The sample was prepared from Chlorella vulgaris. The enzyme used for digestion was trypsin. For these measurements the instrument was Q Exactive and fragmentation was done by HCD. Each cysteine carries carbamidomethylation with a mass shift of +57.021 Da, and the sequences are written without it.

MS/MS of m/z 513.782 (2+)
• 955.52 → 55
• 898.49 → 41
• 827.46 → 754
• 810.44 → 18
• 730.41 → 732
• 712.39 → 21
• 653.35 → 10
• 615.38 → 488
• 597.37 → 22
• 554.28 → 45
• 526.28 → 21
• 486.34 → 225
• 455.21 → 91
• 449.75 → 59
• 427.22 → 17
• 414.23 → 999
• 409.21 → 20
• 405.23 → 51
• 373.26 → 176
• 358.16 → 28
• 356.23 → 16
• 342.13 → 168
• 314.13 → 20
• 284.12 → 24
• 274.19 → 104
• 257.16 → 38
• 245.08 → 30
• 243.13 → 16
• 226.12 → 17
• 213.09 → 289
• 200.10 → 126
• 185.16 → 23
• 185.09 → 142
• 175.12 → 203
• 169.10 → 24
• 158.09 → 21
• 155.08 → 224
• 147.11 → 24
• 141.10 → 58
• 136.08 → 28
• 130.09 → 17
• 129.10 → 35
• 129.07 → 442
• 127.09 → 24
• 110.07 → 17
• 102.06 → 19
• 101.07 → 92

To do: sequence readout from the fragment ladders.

Precursor: m/z 513.782; charge: 2+; neutral mass: 1025.549 Da.

y ladder, starting at 19.018 for water plus a proton, read from the C-terminus:
y1 175.12: +156.10 = R
y2 274.19: +99.07 = V
y3 373.26: +99.07 = V
y4 486.34: +113.08 = L/I
y5 615.38: +129.04 = E
y6 730.41: +115.03 = D
y7 827.46: +97.05 = P
y8 898.49: +71.03 = A
y9 955.52: +57.03 = G
Delta (MH+ - last y): 71.04 = A

Series: b; read from: N-terminus; start: a proton (1.007):
b(n) 129.07: +128.06 = a gap (could be Q, or A + G, in either order)
b(n) 200.10: +71.03 = A

The spectrum is assigned to AGAPDELVVR, calculated mass 1025.551 Da. Caveat: nothing in these steps tells L from I.

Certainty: confident
Matched peaks:
* 414.23 = y7++
* 827.46 = y7
* 730.41 = y6
* 615.38 = y5
* 129.07 = b2
* 213.09 = internal PD
* 486.34 = y4
* 175.12 = y1
* 373.26 = y3
* 342.13 = internal PDE
* 185.09 = internal PD-CO
* 200.10 = b3
* 274.19 = y2
* 101.07 = a2
* 455.21 = internal PDEL
* 449.75 = y8++
* 141.10 = internal AP-CO
* 955.52 = y9
* 405.23 = y7-H2O++
* 554.28 = internal PDELV
* 898.49 = y8
* 257.16 = y2-NH3
* 245.08 = internal DE
* 358.16 = internal DEL
* 284.12 = internal APD
* 169.10 = internal AP
* 597.37 = y5-H2O
* 712.39 = y6-H2O
* 158.09 = y1-NH3
* 102.06 = imm E
* 810.44 = y7-NH3
* 226.12 = internal GAP
* 356.23 = y3-NH3
* 243.13 = internal EL
* 653.35 = internal PDELVV